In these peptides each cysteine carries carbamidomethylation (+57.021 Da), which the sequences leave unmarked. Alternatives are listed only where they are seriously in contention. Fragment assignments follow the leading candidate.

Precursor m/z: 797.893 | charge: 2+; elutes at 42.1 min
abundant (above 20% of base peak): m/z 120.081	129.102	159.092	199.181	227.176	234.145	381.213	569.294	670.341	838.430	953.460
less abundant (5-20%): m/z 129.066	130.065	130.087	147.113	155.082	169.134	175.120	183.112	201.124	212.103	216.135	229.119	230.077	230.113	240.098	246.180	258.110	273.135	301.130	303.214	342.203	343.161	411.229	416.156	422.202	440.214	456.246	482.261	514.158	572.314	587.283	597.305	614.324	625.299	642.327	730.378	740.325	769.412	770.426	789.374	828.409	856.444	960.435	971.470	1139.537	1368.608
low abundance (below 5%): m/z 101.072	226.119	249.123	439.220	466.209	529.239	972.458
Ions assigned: 120.081 imm(F); 129.102 y1-H2O; 130.087 y1-NH3; 147.113 y1; 159.092 imm(W); 183.112 VT-H2O internal; 199.181 a2; 201.124 VT internal; 216.135 y2-H2O; 227.176 b2; 229.119 LD internal; 230.077 DN internal; 234.145 y2; 249.123 TF internal; 273.135 NW-CO internal; 301.130 NW internal; 342.203 b3; 343.161 LDN internal; 381.213 y3; 416.156 DNW internal; 439.220 b4-NH3; 456.246 b4; 482.261 y4; 529.239 LDNW internal; 569.294 y5; 625.299 b5-NH3; 642.327 b5; 670.341 y6; 740.325 b6-NH3; 769.412 y7; 789.374 precursor-NH3++; 838.430 y8; 953.460 y9; 1139.537 y10; 1368.608 y12
Call: LLDNWDS[Dehydrated]VTSTFSK, 75%; alternatively LLDNWD[Dehydrated]SVTSTFSK, 15%
Localization is not certain.
Organism: Homo sapiens | Observed mass: 1593.771 Da

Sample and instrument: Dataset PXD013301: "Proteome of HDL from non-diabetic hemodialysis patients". Derived from Homo sapiens. Conditions of this sample: material: HDL from plasma; clinical group: hemodialysis, non-diabetic. Proteins were proteolysed with trypsin. Tandem mass spectra were obtained on Q Exactive.